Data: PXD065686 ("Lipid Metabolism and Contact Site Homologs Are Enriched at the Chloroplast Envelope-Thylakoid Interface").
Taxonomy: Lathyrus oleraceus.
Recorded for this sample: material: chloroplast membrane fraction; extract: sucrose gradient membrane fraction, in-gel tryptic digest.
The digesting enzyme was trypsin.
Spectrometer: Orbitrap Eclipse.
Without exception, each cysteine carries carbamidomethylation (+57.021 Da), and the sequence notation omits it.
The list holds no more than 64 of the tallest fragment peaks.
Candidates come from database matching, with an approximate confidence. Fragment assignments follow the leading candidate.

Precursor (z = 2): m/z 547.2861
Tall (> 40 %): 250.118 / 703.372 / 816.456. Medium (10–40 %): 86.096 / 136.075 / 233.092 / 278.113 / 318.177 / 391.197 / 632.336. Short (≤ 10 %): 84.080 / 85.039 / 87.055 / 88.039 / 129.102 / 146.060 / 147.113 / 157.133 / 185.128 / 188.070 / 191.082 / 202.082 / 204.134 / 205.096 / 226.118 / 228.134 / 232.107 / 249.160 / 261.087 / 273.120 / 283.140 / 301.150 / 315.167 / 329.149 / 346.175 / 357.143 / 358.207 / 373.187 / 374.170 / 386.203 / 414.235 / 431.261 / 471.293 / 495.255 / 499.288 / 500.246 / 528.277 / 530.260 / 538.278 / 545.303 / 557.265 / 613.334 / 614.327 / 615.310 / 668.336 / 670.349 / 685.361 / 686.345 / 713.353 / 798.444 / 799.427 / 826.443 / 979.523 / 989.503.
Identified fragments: 147.113 [y1]; 204.134 [y2]; 318.177 [y3]; 431.261 [y4]; 545.303 [y5]; 632.336 [y6]; 703.372 [y7]; 816.456 [y8]; 979.523 [y9]; 278.113 [b2]; 391.197 [b3]; 129.102 [y1-H2O]; 301.150 [y3-NH3]; 414.235 [y4-NH3]; 528.277 [y5-NH3]; 614.327 [y6-H2O]; 615.310 [y6-NH3]; 685.361 [y7-H2O]; 686.345 [y7-NH3]; 798.444 [y8-H2O]; 799.427 [y8-NH3]; 261.087 [b2-NH3]; 373.187 [b3-H2O]; 374.170 [b3-NH3]; 87.055 [a1]; 250.118 [a2]; 538.278 [precursor-H2O^2+]; 157.133 [internal IA-CO]; 185.128 [internal IA]; 202.082 [internal SN]; 228.134 [internal NL]; 273.120 [internal ASN]; 315.167 [internal SNL]; 386.203 [internal IASN]; 84.080 [immonium K-NH3]; 86.096 [immonium L/I]; 136.075 [immonium Y]
What it could be:
- NYIASNLNGK - confident
PTMs: none; Molecular formula: C47H76N14O16; Calculated mass: 1092.5564 Da; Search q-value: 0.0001; Observed mass: 1092.558 Da; Residues the ladder does not order: none